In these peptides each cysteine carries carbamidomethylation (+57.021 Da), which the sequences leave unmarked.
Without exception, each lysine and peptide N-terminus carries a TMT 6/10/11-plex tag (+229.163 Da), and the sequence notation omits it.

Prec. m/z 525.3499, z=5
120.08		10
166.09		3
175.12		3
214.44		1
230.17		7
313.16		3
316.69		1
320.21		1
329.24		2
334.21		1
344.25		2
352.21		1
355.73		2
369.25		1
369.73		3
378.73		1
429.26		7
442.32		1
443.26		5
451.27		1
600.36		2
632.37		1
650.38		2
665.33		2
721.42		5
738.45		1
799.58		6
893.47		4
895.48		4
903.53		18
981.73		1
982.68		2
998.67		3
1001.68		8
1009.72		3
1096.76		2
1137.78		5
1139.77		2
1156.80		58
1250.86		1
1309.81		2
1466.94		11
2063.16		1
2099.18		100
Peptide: VLKPIQLTDPGKIKR
Confidence: 0.99
Competing matches: n/a
Modifications: only the fixed ones
Formula: C110[13C]16H220N26[15N]4O28
Theoretical neutral mass: 2621.7132 Da
Precursor error: -0.0 ppm
Share of listed intensity explained: 34%
Bonds covered: 8 of 14
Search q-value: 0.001
Protein match: RNA 3'-terminal phosphate cyclase-like protein (RCL1, Q9Y2P8)
Position in protein: 176-190
Species: Homo sapiens
Observed mass: 2621.713 Da
Residues the ladder does not order: P4-I5, T8-D9, P10-K14
Matched peaks:
1156.80  y6
1466.94  b9
230.17  cleaved tag
799.58  b3
1137.78  b6
1009.72  b5
175.12  y1
1139.77  y6-NH3
982.68  int(PGKIK)
329.24  b1
981.73  a5
442.32  b2
1250.86  b7

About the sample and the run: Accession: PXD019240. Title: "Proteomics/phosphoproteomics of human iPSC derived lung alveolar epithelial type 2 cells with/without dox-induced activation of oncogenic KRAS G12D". The sample derives from Homo sapiens. Sample details: strain: iPSC line with NKX2-1 GFP and SFTPC tdTomato reporters; material: iPSC-derived alveolar epithelial type 2 cells; genotype: doxycycline-inducible KRAS G12D in AAVS1; extract: whole proteome; tmt mix: doxycycline vs vehicle. Digestion of the proteins employed trypsin. The instrument was Q Exactive HF-X. Fragments with a clear isotope pattern were recalculated as singly charged ions.